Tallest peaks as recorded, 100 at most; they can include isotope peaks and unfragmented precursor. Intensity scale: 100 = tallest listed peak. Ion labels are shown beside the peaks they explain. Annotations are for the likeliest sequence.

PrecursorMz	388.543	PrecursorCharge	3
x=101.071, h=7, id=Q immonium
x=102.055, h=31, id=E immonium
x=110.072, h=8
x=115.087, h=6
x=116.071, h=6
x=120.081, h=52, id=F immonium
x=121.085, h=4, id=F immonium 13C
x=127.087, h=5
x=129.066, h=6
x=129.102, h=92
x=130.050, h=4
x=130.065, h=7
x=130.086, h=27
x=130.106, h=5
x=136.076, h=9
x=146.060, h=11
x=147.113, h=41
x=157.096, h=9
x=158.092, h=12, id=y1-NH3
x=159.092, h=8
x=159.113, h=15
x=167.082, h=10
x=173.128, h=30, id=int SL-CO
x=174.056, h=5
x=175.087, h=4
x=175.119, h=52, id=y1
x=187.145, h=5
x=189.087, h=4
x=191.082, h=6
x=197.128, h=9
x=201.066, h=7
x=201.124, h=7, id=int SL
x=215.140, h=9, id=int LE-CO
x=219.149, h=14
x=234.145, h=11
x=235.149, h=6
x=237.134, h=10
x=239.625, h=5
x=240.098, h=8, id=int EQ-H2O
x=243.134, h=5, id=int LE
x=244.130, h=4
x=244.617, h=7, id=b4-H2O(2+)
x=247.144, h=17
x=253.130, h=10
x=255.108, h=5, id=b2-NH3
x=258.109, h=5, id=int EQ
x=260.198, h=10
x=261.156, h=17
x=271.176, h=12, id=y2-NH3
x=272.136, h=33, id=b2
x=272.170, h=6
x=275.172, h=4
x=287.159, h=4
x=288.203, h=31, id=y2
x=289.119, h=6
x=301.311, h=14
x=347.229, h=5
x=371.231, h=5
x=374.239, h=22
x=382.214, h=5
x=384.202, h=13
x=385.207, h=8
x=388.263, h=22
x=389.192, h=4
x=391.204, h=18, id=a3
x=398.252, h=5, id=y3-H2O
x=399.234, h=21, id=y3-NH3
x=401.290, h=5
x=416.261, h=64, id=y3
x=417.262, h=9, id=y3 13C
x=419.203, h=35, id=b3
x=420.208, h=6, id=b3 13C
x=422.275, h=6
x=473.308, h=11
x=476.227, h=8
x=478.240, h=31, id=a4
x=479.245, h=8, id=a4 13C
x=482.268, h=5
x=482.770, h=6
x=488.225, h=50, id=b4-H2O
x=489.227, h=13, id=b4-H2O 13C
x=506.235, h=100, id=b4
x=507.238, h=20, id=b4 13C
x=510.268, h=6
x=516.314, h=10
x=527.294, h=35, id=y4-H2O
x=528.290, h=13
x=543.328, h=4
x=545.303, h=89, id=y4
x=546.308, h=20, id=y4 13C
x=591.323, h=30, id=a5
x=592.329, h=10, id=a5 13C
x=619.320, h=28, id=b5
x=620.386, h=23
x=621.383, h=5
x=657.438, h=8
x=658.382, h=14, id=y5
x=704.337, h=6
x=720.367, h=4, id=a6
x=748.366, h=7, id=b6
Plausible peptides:
1. RDFSLEQLR, probability 99%
Molecular formula: C50H82N16O16
Explained intensity: 59%
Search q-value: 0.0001
From protein: Membrane-associated progesterone receptor component 2 (Pgrmc2, Q80UU9)
Protein's organism: Mus musculus
Residues the ladder does not order: R1-D2

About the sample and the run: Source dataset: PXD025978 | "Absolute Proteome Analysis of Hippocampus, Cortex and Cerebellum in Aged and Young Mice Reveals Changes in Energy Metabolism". The sample was taken from Mus musculus. Recorded for this sample: strain: C57BL/10J; extract: SDS lysate, MED FASP LysC and trypsin digest. Enzymatic digestion was performed using trypsin. Spectra were acquired by HCD fragmentation; the instrument was Q Exactive HF.